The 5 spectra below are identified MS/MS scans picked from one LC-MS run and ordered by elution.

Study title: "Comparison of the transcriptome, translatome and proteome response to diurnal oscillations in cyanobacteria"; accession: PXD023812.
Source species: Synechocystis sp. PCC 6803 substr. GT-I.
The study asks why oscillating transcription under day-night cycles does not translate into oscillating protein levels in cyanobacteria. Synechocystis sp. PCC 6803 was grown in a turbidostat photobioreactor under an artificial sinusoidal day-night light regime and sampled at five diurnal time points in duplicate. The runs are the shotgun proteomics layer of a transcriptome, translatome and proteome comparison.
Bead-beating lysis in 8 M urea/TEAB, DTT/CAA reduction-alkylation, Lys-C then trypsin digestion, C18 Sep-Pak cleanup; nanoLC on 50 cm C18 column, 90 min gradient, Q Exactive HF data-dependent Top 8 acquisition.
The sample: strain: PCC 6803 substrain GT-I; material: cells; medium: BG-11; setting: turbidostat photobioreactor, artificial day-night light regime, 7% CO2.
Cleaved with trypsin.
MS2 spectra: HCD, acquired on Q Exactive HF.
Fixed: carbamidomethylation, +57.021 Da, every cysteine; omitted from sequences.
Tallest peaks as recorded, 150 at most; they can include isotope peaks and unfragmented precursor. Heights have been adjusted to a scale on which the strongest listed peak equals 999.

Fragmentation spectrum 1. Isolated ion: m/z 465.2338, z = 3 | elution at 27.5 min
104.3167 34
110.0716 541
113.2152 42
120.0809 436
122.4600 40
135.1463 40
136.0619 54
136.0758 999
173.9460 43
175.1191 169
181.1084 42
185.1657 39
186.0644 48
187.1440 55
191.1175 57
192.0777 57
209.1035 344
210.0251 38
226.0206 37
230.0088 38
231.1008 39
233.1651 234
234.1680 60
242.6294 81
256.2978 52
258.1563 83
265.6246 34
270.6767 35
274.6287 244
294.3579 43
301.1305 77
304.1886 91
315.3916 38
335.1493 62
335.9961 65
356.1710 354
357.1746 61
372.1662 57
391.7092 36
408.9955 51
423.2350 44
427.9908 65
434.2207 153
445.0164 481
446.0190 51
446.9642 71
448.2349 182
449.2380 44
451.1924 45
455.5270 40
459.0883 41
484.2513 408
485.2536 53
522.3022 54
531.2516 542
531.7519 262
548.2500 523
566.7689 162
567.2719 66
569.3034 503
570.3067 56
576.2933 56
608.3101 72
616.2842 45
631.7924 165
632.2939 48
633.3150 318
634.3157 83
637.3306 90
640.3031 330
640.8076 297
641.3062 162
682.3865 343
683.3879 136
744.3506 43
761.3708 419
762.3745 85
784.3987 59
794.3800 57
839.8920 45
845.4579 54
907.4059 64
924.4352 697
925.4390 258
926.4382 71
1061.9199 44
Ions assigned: 110.0716: Imm-H, 120.0809: Imm-F, 136.0758: Imm-Y, 175.1191: y1, 181.1084: int(AH-CO), 209.1035: int(AH), 233.1651: a2, 234.1680: a2 M+1, 301.1305: int(HY), 335.1493: y2, 356.1710: int(FAH), 357.1746: int(FAH) M+1, 372.1662: int(AHY), 448.2349: y3, 449.2380: y3 M+1, 531.2516: y8^2+, 531.7519: y8^2+ M+1, 566.7689: y9^2+, 567.2719: y9^2+ M+1, 576.2933: y4, 616.2842: y5-NH3, 631.7924: y10-NH3^2+, 632.2939: y10-NH3^2+ M+1, 633.3150: y5, 634.3157: y5 M+1, 640.3031: y10^2+, 640.8076: y10^2+ M+1, 641.3062: y10^2+ M+2, 744.3506: y6-NH3, 761.3708: y6, 762.3745: y6 M+1, 907.4059: y7-NH3, 924.4352: y7, 925.4390: y7 M+1, 926.4382: y7 M+2
Match: IFAHYQGQLCR via the M+1 peak - confident
Measured neutral mass: 1392.680 Da (M+1 peak)
Order not shown by the fragments: none

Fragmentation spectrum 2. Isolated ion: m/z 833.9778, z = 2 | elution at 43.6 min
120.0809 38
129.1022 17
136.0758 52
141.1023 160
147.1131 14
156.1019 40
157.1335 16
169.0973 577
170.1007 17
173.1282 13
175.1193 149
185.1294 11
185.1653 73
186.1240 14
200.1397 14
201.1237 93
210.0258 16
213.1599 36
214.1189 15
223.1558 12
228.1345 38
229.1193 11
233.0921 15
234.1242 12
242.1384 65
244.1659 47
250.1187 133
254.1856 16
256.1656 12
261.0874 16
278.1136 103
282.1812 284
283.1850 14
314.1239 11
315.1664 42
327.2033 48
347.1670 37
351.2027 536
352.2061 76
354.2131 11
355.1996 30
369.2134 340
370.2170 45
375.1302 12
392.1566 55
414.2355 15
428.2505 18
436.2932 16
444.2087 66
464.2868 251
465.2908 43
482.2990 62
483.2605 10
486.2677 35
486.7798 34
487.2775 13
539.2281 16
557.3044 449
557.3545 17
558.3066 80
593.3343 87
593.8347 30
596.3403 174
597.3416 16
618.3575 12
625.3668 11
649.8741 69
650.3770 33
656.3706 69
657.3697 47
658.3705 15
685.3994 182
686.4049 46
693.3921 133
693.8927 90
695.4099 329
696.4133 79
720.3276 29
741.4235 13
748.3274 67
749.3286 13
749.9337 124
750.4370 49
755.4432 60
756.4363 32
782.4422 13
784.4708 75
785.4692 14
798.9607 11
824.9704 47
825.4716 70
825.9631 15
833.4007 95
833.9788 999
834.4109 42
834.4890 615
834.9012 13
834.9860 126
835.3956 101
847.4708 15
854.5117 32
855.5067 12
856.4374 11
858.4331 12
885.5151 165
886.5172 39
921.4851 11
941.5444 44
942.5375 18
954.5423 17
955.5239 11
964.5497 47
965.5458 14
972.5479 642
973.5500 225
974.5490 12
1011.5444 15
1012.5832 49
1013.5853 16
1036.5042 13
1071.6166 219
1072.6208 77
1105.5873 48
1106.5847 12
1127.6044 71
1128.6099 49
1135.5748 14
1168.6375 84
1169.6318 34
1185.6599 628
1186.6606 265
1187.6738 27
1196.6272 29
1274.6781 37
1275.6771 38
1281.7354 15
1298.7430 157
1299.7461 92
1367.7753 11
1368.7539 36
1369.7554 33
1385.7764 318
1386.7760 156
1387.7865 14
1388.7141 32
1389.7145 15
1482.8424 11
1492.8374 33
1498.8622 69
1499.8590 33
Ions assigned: 141.1023: a2, 157.1335: int(AI-CO), 169.0973: b2, 170.1007: b2 M+1, 173.1282: int(IS-CO), 175.1193: y1, 185.1294: int(AI), 186.1240: int(NV-CO), 200.1397: int(IN-CO), 201.1237: int(IS), 214.1189: int(NV), 228.1345: int(IN), 254.1856: a3, 282.1812: b3, 283.1850: b3 M+1, 315.1664: int(SIN), 327.2033: int(INV), 347.1670: y3, 351.2027: b4-H2O, 352.2061: b4-H2O M+1, 369.2134: b4, 370.2170: b4 M+1, 414.2355: int(SINV), 428.2505: int(ISIN), 464.2868: b5-H2O, 465.2908: b5-H2O M+1, 482.2990: b5, 486.7798: y9^2+, 487.2775: y9^2+ M+1, 557.3044: y5, 558.3066: y5 M+1, 593.3343: y11^2+, 593.8347: y11^2+ M+1, 596.3403: b6, 597.3416: b6 M+1, 649.8741: y12^2+, 650.3770: y12^2+ M+1, 685.3994: y6, 686.4049: y6 M+1, 693.3921: y13^2+, 693.8927: y13^2+ M+1, 695.4099: b7, 696.4133: b7 M+1, 741.4235: y14-NH3^2+, 749.9337: y14^2+, 750.4370: y14^2+ M+1, 782.4422: b8, 784.4708: y7, 785.4692: y7 M+1, 824.9704: p-H2O^2+, 825.4716: p-NH3^2+, 833.9788: p^2+, 885.5151: y8, 886.5172: y8 M+1, 954.5423: y9-H2O, 955.5239: y9-NH3, 964.5497: b10-H2O, 965.5458: b10-H2O M+1, 972.5479: y9, 973.5500: y9 M+1, 974.5490: y9 M+2, 1071.6166: y10, 1072.6208: y10 M+1, 1168.6375: y11-NH3, 1169.6318: y11-NH3 M+1, 1185.6599: y11, 1186.6606: y11 M+1, 1187.6738: y11 M+2, 1298.7430: y12, 1299.7461: y12 M+1, 1367.7753: y13-H2O, 1368.7539: y13-NH3, 1369.7554: y13-NH3 M+1, 1385.7764: y13, 1386.7760: y13 M+1, 1387.7865: y13 M+2, 1492.8374: b15, 1498.8622: y14, 1499.8590: y14 M+1
Match: [Delta:H(2)C(2)]-AAISINVSTVKPLGDR - fairly confident
Precursor error: -0.2 ppm
Measured neutral mass: 1665.941 Da
Order not shown by the fragments: A1-A2, P12-L13, G14-D15

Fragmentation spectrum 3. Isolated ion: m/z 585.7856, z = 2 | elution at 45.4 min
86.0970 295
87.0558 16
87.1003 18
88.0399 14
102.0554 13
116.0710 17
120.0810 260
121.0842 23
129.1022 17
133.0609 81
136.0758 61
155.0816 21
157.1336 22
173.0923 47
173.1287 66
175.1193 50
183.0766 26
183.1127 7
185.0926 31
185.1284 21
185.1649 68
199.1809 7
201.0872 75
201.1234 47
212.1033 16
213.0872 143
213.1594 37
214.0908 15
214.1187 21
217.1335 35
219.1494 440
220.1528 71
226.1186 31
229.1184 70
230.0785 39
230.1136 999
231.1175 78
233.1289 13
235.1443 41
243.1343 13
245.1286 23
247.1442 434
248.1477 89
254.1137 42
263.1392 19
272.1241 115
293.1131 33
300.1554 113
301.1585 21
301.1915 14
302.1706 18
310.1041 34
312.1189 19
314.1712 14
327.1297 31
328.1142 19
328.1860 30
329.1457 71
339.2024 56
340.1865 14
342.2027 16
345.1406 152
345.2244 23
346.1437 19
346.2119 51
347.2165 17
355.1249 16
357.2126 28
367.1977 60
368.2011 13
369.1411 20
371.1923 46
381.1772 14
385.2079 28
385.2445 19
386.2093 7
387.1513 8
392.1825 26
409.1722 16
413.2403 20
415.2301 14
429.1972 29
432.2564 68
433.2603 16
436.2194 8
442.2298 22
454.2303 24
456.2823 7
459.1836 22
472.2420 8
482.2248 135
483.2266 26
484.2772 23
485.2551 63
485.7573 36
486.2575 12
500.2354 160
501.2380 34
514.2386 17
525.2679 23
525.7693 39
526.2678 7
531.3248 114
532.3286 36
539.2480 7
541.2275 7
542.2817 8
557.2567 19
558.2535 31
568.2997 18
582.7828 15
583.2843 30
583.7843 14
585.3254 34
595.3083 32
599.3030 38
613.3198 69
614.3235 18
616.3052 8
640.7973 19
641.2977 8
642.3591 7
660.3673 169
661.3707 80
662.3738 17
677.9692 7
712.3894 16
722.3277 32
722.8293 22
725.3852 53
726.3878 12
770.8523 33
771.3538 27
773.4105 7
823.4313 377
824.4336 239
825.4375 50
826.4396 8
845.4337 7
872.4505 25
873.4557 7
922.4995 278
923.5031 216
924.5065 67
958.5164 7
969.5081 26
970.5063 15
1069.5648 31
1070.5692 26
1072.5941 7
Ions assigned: 86.0970: Imm-L/I, 87.0558: Imm-N, 87.1003: Imm-L/I M+1, 88.0399: Imm-D, 102.0554: a1, 133.0609: y1, 173.0923: a2, 183.0766: b2-H2O, 201.0872: b2, 212.1033: y2-H2O, 213.0872: y2-NH3, 214.0908: y2-NH3 M+1, 230.1136: y2, 231.1175: y2 M+1, 254.1137: b3-H2O, 272.1241: b3, 300.1554: int(ALD), 301.1585: int(ALD) M+1, 327.1297: y3-H2O, 328.1142: y3-NH3, 328.1860: int(DIV), 329.1457: int(VND), 342.2027: int(LDI), 345.1406: y3, 346.1437: y3 M+1, 357.2126: a4, 367.1977: b4-H2O, 368.2011: b4-H2O M+1, 371.1923: int(AALD), 385.2079: b4, 386.2093: b4 M+1, 413.2403: int(ALDI), 442.2298: int(DIVN), 459.1836: y4, 472.2420: a5, 482.2248: b5-H2O, 483.2266: b5-H2O M+1, 500.2354: b5, 501.2380: b5 M+1, 541.2275: y5-NH3, 558.2535: y5, 585.3254: a6, 595.3083: b6-H2O, 613.3198: b6, 614.3235: b6 M+1, 712.3894: b7
Match: EAALDIVNDPN - confident
Precursor error: +0.2 ppm
Measured neutral mass: 1169.557 Da
Order not shown by the fragments: E1-A2

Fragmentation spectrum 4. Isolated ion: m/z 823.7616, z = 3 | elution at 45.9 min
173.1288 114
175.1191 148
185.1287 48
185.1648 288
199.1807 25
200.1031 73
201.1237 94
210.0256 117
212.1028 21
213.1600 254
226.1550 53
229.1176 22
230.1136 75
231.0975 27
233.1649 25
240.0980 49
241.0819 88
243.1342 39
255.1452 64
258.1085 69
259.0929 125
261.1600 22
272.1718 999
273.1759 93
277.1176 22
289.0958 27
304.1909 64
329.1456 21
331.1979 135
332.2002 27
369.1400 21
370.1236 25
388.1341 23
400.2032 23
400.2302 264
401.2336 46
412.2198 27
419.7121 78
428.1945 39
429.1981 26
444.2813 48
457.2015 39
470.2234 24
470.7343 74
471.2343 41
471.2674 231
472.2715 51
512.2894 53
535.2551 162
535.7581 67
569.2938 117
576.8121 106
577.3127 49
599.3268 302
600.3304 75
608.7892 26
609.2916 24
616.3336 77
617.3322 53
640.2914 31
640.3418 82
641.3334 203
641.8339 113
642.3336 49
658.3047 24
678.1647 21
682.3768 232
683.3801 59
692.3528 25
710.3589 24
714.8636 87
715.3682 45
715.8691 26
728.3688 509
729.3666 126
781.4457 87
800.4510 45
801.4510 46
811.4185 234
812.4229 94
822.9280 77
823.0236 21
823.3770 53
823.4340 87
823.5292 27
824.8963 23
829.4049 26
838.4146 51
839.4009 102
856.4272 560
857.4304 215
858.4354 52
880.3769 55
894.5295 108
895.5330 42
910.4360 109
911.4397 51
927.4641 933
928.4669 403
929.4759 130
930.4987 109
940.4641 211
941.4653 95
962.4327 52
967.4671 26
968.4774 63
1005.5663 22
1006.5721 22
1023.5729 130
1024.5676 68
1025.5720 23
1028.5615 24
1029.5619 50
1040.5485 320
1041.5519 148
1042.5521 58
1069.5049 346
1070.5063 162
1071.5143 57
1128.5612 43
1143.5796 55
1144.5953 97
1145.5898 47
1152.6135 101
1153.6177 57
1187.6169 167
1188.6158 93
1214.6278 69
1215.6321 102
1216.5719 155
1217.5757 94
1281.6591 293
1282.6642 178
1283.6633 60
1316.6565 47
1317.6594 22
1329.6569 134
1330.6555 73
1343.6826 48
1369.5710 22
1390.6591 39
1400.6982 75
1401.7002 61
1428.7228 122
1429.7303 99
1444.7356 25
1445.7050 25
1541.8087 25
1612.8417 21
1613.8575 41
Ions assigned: 175.1191: y1, 185.1287: int(LA), 185.1648: a2, 200.1031: int(AQ), 201.1237: int(EV-CO), 213.1600: b2, 226.1550: int(PK), 229.1176: int(EV), 230.1136: int(QE-CO), 231.0975: int(EE-CO), 233.1649: int(FL-CO), 240.0980: int(QE-H2O), 241.0819: int(EE-H2O), 243.1342: int(LE), 255.1452: y2-NH3, 258.1085: int(QE), 259.0929: int(EE), 261.1600: int(FL), 272.1718: y2, 273.1759: y2 M+1, 277.1176: int(EF), 329.1456: int(AQE), 370.1236: int(EEE-H2O), 388.1341: int(EEE), 400.2302: y3, 401.2336: y3 M+1, 419.7121: y7-H2O^2+, 457.2015: int(AQEQ), 470.2234: int(PKDE), 471.2674: y4, 472.2715: y4 M+1, 512.2894: b9^2+, 569.2938: int(PKDEV), 576.8121: b10^2+, 577.3127: b10^2+ M+1, 599.3268: y5, 600.3304: y5 M+1, 641.3334: b11^2+, 641.8339: b11^2+ M+1, 642.3336: b11^2+ M+2, 682.3768: b6, 683.3801: b6 M+1, 710.3589: y6-H2O, 714.8636: b12^2+, 715.3682: b12^2+ M+1, 715.8691: b12^2+ M+2, 728.3688: y6, 729.3666: y6 M+1, 781.4457: b7, 838.4146: y7-H2O, 839.4009: y7-NH3, 856.4272: y7, 857.4304: y7 M+1, 858.4354: y7 M+2, 894.5295: b8, 895.5330: b8 M+1, 910.4360: y8-NH3, 911.4397: y8-NH3 M+1, 927.4641: y8, 928.4669: y8 M+1, 929.4759: y8 M+2, 1005.5663: b9-H2O, 1006.5721: b9-H2O M+1, 1023.5729: b9, 1024.5676: b9 M+1, 1025.5720: b9 M+2, 1040.5485: y9, 1041.5519: y9 M+1, 1042.5521: y9 M+2, 1128.5612: y19^2+, 1152.6135: b10, 1153.6177: b10 M+1, 1187.6169: y10, 1188.6158: y10 M+1, 1281.6591: b11, 1282.6642: b11 M+1, 1283.6633: b11 M+2, 1316.6565: y11, 1317.6594: y11 M+1, 1428.7228: b12, 1429.7303: b12 M+1, 1445.7050: y12, 1541.8087: b13, 1612.8417: b14, 1613.8575: b14 M+1
Match: VLPKDEVLEEEFLAQEQAQPR via the M+1 peak - confident
Measured neutral mass: 2468.263 Da (M+1 peak)
Order not shown by the fragments: V1-L2, P3-E6

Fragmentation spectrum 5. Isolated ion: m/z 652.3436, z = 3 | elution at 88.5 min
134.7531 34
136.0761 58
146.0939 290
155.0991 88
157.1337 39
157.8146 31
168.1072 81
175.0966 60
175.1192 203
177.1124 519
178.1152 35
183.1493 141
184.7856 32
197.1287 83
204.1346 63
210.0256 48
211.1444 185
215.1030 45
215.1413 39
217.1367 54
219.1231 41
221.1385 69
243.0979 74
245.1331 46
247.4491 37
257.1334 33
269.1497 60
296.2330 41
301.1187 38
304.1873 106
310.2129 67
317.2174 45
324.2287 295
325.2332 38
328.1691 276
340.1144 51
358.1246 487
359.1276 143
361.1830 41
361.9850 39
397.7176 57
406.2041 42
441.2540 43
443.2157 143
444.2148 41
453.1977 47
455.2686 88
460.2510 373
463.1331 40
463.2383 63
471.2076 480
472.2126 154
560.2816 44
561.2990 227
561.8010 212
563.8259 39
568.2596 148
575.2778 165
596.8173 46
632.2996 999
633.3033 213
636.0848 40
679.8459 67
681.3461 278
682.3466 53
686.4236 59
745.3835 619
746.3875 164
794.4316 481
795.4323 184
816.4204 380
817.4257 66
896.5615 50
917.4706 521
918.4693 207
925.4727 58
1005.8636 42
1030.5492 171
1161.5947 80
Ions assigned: 175.1192: y1, 183.1493: int(IP-CO), 211.1444: int(IP), 215.1030: a2, 217.1367: int(IM-CO), 243.0979: b2, 245.1331: int(IM), 324.2287: int(IPI), 325.2332: int(IPI) M+1, 340.1144: b3-H2O, 358.1246: b3, 359.1276: b3 M+1, 361.1830: y3, 443.2157: a4, 444.2148: a4 M+1, 453.1977: b4-H2O, 455.2686: int(PIIM), 460.2510: y4, 471.2076: b4, 472.2126: b4 M+1, 568.2596: b5, 575.2778: y5, 632.2996: y6, 633.3033: y6 M+1, 681.3461: b6, 682.3466: b6 M+1, 745.3835: y7, 746.3875: y7 M+1, 794.4316: b7, 795.4323: b7 M+1, 816.4204: y8, 817.4257: y8 M+1, 917.4706: y9, 918.4693: y9 M+1, 925.4727: b8, 1030.5492: y10, 1161.5947: y11
Match: [Delta:H(2)C(2)]-ESDIPIIMLTALGDVADR - fairly confident
Precursor error: +0.4 ppm
Measured neutral mass: 1954.009 Da
Order not shown by the fragments: E1-S2, A16-D17